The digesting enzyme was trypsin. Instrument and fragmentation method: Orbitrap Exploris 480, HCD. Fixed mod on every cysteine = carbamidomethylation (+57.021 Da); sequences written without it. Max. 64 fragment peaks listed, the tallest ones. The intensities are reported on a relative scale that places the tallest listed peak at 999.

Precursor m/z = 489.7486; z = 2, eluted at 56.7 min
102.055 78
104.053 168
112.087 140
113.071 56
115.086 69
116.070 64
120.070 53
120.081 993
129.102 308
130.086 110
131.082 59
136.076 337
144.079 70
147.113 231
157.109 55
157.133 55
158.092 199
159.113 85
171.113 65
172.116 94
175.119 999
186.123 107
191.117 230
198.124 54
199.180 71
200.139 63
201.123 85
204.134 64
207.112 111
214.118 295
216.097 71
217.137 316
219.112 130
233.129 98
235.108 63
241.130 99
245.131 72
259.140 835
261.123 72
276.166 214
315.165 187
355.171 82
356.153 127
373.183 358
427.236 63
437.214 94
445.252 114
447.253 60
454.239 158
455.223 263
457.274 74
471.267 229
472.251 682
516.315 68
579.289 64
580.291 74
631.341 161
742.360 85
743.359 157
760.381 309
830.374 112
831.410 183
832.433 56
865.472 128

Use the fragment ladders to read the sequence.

The neutral mass is 977.483 Da for the 2+ precursor at m/z 489.7486.

y ladder as read from the C-terminus, with water plus a proton (19.018) as the base:
y1 175.119: +156.101 = R
y? 516.315: +341.196 = unidentified residues
y? 631.341: +115.026 = D
y? 760.381: +129.040 = E
y? 831.410: +71.029 = A
Taking the last y ion from MH+ leaves 147.08 = F

That gives FAED(341.196 Da)R; these steps do not settle the rest.

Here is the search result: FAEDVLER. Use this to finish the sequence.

341.196: VLE, 341.195 by calculation
The peptide's calculated mass is 977.482 Da.

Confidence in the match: high, 99%
Marked peaks: imm. E at 102.055, imm. R-NH3 at 112.087, imm. F at 120.081, y1-H2O at 157.109, y1-NH3 at 158.092, y1 at 175.119, a2 at 191.117, b2 at 219.112, y4 at 516.315, y5 at 631.341, y6-NH3 at 743.359, y6 at 760.381, y7 at 831.410